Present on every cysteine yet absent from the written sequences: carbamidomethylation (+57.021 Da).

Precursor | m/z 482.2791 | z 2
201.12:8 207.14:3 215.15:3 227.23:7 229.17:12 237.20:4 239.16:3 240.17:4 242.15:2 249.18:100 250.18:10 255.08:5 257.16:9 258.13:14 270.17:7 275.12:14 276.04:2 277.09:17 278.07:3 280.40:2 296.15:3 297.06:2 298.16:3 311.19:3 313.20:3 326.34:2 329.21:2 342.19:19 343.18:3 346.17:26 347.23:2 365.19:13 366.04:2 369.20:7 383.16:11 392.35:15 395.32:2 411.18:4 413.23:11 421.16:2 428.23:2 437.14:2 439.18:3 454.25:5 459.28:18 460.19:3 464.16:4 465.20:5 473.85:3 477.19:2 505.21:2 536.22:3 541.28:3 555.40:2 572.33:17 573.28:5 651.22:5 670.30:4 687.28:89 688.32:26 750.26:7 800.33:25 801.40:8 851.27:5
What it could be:
* YLDLLAQK [near certain, 99%]
Modifications: none; Precursor mass error: -0.0 ppm; Cleavages seen: 5 of 7; Protein match: Fructose-1,6-bisphosphatase class 3 (fbp, Q45597); Species: Bacillus subtilis; Precursor neutral mass: 962.544 Da
Marked peaks: 249.18 a2, 687.28 y6, 346.17 y3, 688.32 y6 M+1, 800.33 b7-NH3 or y7, 459.28 y4, 277.09 b2, 572.33 y5, 275.12 y2, 258.13 y2-NH3, 257.16 y2-H2O, 573.28 y5 M+1, 670.30 y6-NH3, 460.19 y4 M+1, 505.21 b4, 329.21 y3-NH3

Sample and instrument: The sample was taken from Bacillus subtilis subsp. subtilis NCIB 3610 = ATCC 6051 = DSM 10. Sample conditions: strain: NCIB 3610; material: pellicle biofilm cells; time: 28 h. Digestion protease: trypsin. Frag. method: HCD. MS2 resolution: low (0.5 m/z tolerance).